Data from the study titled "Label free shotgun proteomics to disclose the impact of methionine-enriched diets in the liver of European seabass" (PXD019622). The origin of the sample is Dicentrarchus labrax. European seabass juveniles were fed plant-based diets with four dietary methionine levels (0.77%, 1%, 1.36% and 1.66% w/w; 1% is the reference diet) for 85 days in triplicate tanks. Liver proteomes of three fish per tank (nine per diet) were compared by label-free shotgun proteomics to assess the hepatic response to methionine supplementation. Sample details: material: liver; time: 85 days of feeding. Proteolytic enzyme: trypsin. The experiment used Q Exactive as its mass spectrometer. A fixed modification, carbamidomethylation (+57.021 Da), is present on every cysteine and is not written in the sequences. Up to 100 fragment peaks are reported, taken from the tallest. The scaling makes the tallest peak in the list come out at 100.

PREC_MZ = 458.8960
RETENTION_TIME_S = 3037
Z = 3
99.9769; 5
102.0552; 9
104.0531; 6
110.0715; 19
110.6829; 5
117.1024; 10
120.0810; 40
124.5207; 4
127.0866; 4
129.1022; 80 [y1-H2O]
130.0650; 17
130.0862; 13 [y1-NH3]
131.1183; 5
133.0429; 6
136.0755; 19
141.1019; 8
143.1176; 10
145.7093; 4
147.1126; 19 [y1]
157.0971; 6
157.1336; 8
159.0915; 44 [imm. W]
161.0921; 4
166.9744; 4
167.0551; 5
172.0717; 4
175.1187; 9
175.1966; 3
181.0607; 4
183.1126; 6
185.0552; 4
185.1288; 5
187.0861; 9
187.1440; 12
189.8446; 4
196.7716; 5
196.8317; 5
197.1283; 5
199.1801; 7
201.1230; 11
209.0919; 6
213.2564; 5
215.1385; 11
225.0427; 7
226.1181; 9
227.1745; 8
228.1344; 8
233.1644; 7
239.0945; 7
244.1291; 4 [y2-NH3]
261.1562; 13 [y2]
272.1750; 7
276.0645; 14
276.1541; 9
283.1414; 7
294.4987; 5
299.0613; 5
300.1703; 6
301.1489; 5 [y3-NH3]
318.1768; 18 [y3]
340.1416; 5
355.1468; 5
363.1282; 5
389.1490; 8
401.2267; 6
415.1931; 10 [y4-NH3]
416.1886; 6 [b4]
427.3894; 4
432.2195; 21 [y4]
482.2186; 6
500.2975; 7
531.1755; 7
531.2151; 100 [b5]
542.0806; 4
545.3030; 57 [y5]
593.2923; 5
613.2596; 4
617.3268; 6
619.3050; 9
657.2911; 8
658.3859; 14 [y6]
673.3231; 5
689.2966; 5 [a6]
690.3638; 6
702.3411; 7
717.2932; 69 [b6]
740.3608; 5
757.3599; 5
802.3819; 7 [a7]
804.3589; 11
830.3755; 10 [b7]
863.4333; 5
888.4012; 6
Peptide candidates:
  RDGSDWILNGNK: 99%
Precursor mass error: -1.9 ppm | Share of listed intensity explained: 47% | Protein: Long-chain specific acyl-CoA dehydrogenase, mitochondrial (acadl, A0A8C4IX49) | Taxon: Dicentrarchus labrax | Neutral mass: 1373.666 Da